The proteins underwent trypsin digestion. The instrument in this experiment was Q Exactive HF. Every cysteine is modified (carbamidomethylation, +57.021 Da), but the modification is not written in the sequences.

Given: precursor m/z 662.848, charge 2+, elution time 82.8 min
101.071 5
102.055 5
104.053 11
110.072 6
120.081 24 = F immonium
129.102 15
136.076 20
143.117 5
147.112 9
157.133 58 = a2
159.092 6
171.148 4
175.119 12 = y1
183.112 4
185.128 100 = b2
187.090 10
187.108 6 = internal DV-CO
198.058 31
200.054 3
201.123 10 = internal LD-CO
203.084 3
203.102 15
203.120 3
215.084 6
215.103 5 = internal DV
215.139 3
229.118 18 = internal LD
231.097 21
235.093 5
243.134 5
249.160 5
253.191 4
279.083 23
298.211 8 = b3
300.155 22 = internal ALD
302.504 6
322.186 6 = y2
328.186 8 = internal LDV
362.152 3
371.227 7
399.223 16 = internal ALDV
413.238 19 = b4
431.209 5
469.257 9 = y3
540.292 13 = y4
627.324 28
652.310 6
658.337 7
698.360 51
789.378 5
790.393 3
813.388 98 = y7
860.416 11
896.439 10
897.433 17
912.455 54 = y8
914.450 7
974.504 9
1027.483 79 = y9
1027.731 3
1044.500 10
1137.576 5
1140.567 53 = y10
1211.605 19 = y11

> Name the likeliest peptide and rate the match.
- IALDVDASAFFR - 99%